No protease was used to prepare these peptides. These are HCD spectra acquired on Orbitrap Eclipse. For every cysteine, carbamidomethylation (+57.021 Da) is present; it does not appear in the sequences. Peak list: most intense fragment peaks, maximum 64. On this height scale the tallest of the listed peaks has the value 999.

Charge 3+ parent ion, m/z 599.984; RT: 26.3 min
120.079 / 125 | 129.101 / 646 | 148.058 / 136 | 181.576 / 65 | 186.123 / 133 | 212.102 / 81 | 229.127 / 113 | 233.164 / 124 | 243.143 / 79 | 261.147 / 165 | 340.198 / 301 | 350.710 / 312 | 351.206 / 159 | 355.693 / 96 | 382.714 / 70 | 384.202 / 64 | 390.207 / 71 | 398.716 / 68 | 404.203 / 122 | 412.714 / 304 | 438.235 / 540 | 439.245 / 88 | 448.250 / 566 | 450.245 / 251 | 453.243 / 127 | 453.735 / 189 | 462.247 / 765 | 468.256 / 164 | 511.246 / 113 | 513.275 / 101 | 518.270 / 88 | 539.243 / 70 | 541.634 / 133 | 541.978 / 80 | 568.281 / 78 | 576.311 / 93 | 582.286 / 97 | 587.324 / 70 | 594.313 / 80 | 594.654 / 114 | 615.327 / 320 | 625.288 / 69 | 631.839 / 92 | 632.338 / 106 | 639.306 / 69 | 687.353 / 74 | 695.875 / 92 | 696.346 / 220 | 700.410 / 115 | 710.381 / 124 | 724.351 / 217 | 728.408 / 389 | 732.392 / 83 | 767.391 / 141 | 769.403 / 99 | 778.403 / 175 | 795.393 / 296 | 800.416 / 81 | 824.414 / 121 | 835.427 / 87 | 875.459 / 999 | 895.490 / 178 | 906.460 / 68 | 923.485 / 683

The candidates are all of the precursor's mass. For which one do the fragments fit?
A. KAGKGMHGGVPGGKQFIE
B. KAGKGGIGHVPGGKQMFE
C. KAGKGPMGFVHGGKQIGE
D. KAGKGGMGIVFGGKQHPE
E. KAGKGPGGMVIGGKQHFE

A, that is, KAGKGMHGGVPGGKQFIE.

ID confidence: confident
Interpreted peaks: 120.079 = b3-H2O 2+, 148.058 = y1, 186.123 = internal GK, 212.102 = internal PGG, 243.143 = internal GKG, 261.147 = y2, 340.198 = internal PGGK, 355.693 = b7 2+, 384.202 = b8 2+, 390.207 = y3-H2O, 404.203 = b9-NH3 2+, 412.714 = b9 2+, 438.235 = y8 2+, 453.243 = b10-H2O 2+, 453.735 = b10-NH3 2+, 462.247 = b10 2+, 468.256 = internal PGGKQ, 518.270 = y4-H2O, 594.313 = precursor-NH3 3+, 594.654 = precursor-NH3 3+ isotope, 615.327 = internal PGGKQF, 631.839 = b14 2+, 632.338 = b14 2+ isotope, 687.353 = b15-NH3 2+, 695.875 = b15 2+, 710.381 = b7, 767.391 = b8, 769.403 = b16 2+, 778.403 = y7, 824.414 = b9, 835.427 = y17 2+, 875.459 = y8, 895.490 = a10, 906.460 = b10-NH3, 923.485 = b10